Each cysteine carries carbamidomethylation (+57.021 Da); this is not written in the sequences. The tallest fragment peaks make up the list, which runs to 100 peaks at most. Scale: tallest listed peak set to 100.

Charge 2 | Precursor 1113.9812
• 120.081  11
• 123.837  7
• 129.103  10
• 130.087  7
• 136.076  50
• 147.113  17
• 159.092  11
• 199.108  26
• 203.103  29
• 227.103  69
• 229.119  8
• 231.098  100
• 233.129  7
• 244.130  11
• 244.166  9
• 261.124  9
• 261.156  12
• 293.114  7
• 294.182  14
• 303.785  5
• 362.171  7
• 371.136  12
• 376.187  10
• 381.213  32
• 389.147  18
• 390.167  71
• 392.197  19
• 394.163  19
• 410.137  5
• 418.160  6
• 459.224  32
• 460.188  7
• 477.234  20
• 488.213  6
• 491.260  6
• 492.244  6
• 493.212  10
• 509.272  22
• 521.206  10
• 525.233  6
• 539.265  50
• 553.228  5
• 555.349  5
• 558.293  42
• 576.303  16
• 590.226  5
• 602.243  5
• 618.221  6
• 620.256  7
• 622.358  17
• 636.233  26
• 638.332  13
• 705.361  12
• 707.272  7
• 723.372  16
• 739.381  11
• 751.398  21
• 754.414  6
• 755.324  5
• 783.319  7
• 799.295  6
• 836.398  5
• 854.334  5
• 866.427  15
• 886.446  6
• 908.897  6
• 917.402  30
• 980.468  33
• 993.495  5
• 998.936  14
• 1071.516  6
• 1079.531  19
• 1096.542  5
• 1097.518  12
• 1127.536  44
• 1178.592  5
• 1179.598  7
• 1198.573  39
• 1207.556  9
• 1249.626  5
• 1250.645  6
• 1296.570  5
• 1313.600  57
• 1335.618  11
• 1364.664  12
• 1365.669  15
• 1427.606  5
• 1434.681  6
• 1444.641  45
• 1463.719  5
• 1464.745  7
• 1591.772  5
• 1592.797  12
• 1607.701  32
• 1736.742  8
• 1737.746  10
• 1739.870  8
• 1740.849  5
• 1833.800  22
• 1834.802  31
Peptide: TEFP[Oxidation]EYMDAFNDELQSFK
Assignment confidence: 0.99
Modified residues: oxidation on P4 | Calculated monoisotopic mass: 2225.9463 Da | Precursor error: +0.7 ppm | Matched intensity: 48% | From protein: Hsp90 chaperone protein kinase-targeting subunit (LOC116294142, A0A6P8HY62)
Assigned peaks:
mz,ion
120.081,Imm-F
129.103,y1-H2O+
130.087,y1-NH3+
136.076,Imm-Y
147.113,y1+
203.103,a2+
231.098,b2+
233.129,int. FP[Oxidation]-CO
261.124,int. FP[Oxidation]
293.114,int. EY
294.182,y2+
381.213,y3+
390.167,int. EFP[Oxidation]
410.137,int. YMD
491.260,y4-H2O+
492.244,y4-NH3+
509.272,y4+
553.228,int. FP[Oxidation]EY
602.243,b5-H2O+
620.256,b5+
622.358,y5+
751.398,y6+
755.324,a6+
783.319,b6+
866.427,y7+
980.468,y8+
998.936,y16++
1127.536,y9+
1198.573,y10+
1296.570,y11-NH3+
1313.600,y11+
1427.606,y12-NH3+
1444.641,y12+
1607.701,y13+
1736.742,y14+
1737.746,y14+ iso1

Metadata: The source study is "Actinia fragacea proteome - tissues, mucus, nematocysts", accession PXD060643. Organism: Actinia fragacea. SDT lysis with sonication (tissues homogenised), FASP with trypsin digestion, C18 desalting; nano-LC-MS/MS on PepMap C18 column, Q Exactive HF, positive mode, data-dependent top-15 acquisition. Sample conditions: extract: SDT buffer protein extract, trypsin digest. Digest: trypsin. Peptides were fragmented with HCD and the spectra were recorded on Q Exactive HF.